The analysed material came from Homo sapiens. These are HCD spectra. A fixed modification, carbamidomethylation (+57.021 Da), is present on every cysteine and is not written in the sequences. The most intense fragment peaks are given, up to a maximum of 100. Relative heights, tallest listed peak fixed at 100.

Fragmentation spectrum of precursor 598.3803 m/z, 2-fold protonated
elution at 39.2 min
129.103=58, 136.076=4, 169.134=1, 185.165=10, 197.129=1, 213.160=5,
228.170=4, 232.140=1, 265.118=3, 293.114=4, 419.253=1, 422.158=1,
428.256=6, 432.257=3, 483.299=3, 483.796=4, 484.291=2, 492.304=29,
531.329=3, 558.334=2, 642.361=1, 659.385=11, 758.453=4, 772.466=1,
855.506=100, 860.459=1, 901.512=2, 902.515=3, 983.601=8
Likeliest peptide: LVKPVTINVGR, probability 99%
Precursor error: +1.0 ppm
Intensity explained: 69%
Bond coverage: 6 of 10
From protein: Probable ATP-dependent RNA helicase DDX41 (DDX41, Q9UJV9)
Precursor neutral mass: 1194.746 Da
Order not fixed by the main ion series: L1-V2, I7-V9, G10-R11
Fragment matches:
ion	m/z
int(PV-CO)	169.134
a2	185.165
int(PV)	197.129
b2	213.160
int(VK)	228.170
y2	232.140
y8-H2O++	419.253
y8++	428.256
y9-H2O++	483.299
y9-NH3++	483.796
y9++	492.304
y5	558.334
y6-NH3	642.361
y6	659.385
y7	758.453
y8	855.506
y9	983.601